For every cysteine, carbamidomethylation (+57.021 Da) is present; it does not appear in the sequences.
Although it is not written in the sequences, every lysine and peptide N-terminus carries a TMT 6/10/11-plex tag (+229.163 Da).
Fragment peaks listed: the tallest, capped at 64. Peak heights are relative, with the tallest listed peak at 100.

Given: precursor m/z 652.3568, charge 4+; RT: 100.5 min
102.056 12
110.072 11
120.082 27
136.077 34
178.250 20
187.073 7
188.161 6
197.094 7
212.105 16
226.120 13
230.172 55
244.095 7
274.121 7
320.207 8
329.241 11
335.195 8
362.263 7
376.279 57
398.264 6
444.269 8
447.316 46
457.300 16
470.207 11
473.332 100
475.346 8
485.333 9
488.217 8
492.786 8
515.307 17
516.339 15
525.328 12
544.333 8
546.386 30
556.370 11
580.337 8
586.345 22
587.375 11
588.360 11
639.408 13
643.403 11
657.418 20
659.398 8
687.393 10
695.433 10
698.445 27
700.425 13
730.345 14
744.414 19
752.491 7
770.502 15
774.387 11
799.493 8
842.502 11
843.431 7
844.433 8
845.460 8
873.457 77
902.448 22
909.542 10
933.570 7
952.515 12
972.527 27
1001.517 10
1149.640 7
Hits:
1. VDAATGEVLGFSAYSPNPQPK - 0.99
Mods: only the fixed ones | Formula: C112[13C]8H186N26[15N]2O36 | Calculated mass: 2605.3794 Da | Precursor mass error: +7.2 ppm | Matched intensity: 53% | Bond coverage: 12 of 20 | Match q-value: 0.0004 | Protein match: Propeptide PepSY amd peptidase M4 (Dhaf_1316, B8G254) | Protein positions: 390-410 | Taxon: Desulfitobacterium hafniense | Precursor neutral mass: 2605.398 Da
Fragment ions: 376.28 = y1, 473.33 = y2, 698.45 = y4, 909.54 = y6, 329.24 = b1, 444.27 = b2, 515.31 = b3, 586.35 = b4, 687.39 = b5, 744.41 = b6, 873.46 = b7, 972.53 = b8, 659.40 = a5, 845.46 = a7, 187.07 = internal DA, 212.11 = internal PN, 226.12 = internal PQ, 102.06 = immonium E, 120.08 = immonium F, 136.08 = immonium Y, 230.17 = whole tag

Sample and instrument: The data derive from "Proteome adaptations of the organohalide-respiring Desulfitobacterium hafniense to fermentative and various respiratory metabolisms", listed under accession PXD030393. The sample is from Desulfitobacterium hafniense DCB-2. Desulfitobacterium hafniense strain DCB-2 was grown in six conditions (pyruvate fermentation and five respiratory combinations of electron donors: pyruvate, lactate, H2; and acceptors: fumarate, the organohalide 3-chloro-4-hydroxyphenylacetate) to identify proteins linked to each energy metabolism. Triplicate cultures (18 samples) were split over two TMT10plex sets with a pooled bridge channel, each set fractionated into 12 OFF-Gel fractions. The protease here was trypsin. MS/MS on Orbitrap Fusion Lumos, fragmentation by HCD.